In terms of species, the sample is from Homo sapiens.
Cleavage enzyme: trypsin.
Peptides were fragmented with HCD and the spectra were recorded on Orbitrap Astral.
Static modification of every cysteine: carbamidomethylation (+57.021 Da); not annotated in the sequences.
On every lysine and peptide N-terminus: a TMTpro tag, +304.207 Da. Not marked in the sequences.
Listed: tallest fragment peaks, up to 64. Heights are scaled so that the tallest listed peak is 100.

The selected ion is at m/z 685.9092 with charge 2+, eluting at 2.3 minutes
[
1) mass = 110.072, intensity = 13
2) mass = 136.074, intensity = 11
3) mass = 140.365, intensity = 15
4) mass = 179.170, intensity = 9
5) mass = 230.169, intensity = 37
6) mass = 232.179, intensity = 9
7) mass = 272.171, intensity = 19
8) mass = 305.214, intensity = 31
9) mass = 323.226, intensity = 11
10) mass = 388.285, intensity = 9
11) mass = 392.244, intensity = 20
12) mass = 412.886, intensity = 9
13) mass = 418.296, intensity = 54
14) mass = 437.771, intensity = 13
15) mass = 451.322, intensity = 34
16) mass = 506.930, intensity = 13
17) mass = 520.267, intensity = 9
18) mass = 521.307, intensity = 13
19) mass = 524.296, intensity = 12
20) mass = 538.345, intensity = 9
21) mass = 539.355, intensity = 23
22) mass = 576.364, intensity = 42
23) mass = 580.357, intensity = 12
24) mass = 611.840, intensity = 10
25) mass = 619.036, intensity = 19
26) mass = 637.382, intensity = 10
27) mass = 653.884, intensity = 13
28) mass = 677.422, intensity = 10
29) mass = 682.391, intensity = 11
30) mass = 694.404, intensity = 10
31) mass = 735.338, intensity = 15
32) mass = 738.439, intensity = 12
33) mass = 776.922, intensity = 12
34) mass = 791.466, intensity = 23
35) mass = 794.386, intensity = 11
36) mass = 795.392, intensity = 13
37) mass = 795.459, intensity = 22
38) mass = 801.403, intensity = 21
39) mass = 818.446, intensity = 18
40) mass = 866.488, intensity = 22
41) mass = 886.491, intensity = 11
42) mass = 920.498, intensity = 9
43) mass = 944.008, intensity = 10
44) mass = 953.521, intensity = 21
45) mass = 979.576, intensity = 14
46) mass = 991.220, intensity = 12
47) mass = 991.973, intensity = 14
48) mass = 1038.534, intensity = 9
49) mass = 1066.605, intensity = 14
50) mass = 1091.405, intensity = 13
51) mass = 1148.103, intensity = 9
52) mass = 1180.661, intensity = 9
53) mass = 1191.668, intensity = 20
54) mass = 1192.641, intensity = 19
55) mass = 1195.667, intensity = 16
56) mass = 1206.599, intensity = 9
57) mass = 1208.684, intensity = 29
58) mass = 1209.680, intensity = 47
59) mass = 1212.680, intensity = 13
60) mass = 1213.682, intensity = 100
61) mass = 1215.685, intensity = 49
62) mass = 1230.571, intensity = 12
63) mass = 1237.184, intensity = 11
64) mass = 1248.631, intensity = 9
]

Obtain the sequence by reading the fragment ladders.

The precursor's neutral mass is 1369.804 Da, given m/z 685.9092 and charge 2+.

y series, reading in from the C-terminus, initial value water plus a proton (19.018):
y1 451.322: +432.304 = K(+304.21)
y2 580.357: +129.035 = E
y3 637.382: +57.025 = G
y4 694.404: +57.022 = G
y5 795.459: +101.055 = T
y6 866.488: +71.029 = A
y7 979.576: +113.088 = L/I
The last y ion falls 391.24 short of MH+, which corresponds to S with the terminal +304.21

The b ions, taken from the N-terminus, build up from a proton (1.007):
b1 392.244: +391.237 = S with the terminal +304.21
b3 576.364: +184.120 = a mass that would fit A + L/I
b4 677.422: +101.058 = T
b 791.466: +114.044 = a gap consistent with N, or G + G
b 920.498: +129.032 = E
The last b ion falls 432.30 short of MH+ minus water, which corresponds to K(+304.21)

Matched to SLATGGEK, 1369.806 Da calc. The steps do not tell L from I, so the letters chosen there are not shown by the ladders.

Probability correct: 99%
Identified fragments: y1 451.322 | y2 580.357 | y3 637.382 | y4 694.404 | y5 795.459 | y6 866.488 | y7 979.576 | b1 392.244 | b3 576.364 | b4 677.422 | b6 791.466 | b7 920.498 | cleaved tag 305.214